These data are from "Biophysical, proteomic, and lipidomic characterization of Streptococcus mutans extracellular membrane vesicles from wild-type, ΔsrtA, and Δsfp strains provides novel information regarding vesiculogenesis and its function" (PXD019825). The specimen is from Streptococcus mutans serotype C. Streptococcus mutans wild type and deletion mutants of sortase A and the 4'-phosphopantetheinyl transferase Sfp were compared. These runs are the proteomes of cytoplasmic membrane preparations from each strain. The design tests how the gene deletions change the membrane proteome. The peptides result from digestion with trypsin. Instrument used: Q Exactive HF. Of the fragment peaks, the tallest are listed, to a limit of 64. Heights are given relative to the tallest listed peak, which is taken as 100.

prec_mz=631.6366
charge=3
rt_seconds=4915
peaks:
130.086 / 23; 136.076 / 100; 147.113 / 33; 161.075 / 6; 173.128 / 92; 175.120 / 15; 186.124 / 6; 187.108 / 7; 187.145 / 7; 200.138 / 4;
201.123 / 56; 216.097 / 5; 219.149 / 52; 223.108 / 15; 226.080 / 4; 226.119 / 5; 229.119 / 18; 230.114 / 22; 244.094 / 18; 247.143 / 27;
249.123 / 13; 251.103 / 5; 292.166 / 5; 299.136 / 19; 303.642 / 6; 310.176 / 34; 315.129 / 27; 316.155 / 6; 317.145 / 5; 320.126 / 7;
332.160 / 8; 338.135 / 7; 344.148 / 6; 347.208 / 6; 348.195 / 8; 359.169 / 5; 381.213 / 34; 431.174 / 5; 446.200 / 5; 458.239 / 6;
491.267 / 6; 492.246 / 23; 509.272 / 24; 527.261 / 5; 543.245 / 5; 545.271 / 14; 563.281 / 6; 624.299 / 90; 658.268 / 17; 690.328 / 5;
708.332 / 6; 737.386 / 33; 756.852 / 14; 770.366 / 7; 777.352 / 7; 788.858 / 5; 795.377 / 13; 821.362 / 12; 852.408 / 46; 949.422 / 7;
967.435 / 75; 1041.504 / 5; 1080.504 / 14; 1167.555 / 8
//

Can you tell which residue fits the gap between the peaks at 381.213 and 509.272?
Observed difference: 128.059. Matching residue: glutamine (Q). Residue mass: 128.059.

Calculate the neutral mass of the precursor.
M = (m/z − 1.00728) × 3 = 1891.888 Da.

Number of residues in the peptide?
Peptide length = 16 residues.

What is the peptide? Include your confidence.
#1 VFTQSYSLDDIDQAYK (prob. 99%)

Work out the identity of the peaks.
130.086 (y(1)-NH3), 136.076 (Imm-Y), 147.113 (y(1)), 173.128 (internal SL-CO), 201.123 (internal SL), 216.097 (internal QS), 219.149 (a(2)), 223.108 (internal SY-CO), 229.119 (internal LD), 230.114 (internal TQ), 244.094 (internal DQ), 247.143 (b(2)), 249.123 (internal FT), 251.103 (internal SY), 292.166 (y(2)-H2O), 299.136 (internal TQS-H2O), 310.176 (y(2)), 315.129 (internal DQA), 317.145 (internal TQS), 320.126 (internal SYS-H2O), 338.135 (internal SYS), 348.195 (b(3)), 381.213 (y(3)), 431.174 (internal SLDD), 458.239 (b(4)-H2O), 492.246 (y(4)-NH3), 509.272 (y(4)), 545.271 (b(5)-H2O), 563.281 (b(5)), 624.299 (y(5)), 708.332 (b(6)-H2O), 737.386 (y(6)), 852.408 (y(7)), 949.422 (y(8)-H2O), 967.435 (y(8)), 1167.555 (y(10))

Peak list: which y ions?
y1, y2, y3, y4, y5, y6, y7, y8 and y10.

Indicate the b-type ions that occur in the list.
b2, b3 and b5.